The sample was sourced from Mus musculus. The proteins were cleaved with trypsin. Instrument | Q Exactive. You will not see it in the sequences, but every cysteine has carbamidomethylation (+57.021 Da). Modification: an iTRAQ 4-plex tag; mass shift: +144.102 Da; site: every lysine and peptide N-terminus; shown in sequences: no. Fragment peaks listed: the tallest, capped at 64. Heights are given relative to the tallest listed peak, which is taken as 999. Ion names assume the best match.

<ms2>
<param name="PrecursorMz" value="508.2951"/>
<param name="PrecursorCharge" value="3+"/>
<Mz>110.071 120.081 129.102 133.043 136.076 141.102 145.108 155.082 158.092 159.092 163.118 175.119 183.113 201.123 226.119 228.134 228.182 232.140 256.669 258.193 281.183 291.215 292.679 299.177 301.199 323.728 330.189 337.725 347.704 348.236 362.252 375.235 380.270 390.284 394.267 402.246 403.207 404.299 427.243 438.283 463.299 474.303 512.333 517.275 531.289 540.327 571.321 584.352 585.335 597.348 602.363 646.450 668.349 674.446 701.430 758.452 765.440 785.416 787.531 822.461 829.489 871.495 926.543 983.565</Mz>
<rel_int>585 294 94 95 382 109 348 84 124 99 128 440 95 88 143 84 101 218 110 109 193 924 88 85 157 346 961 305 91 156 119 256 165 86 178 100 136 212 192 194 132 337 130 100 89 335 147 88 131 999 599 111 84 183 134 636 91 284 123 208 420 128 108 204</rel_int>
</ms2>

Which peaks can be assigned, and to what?
m/z 175.119: y1 +R
m/z 375.235: y3 +SL
m/z 474.303: y4 +V
m/z 602.363: y5 +Q
m/z 701.430: y6 +V
m/z 758.452: y7 +G
m/z 829.489: y8 +A
m/z 926.543: y9 +P
m/z 983.565: y10 +G
m/z 330.189: b2 +GQ
m/z 427.243: b3 +P
m/z 540.327: b4 +L
m/z 597.348: b5 +G
m/z 765.440: b7 +PA
m/z 822.461: b8 +G
m/z 158.092: y1-NH3
m/z 584.352: y5-H2O
m/z 585.335: y5-NH3
m/z 292.679: y5-H2O++
m/z 512.333: a4
m/z 155.082: GP internal
m/z 183.113: SL-H2O internal
m/z 201.123: SL internal
m/z 226.119: QP internal
m/z 228.134: VQ internal
m/z 145.108: intact tag

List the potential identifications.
{"GQPLGPAGVQVSLR": "90%"}

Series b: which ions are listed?
b2, b3, b4, b5, b7 and b8.

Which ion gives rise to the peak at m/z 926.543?
m/z 926.543 is due to y9, that is, the last 9 residues (PAGVQVSLR), charge 1+.

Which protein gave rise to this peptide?
BOS complex subunit NOMO1 (Nomo1, Q6GQT9), residues 131 to 144.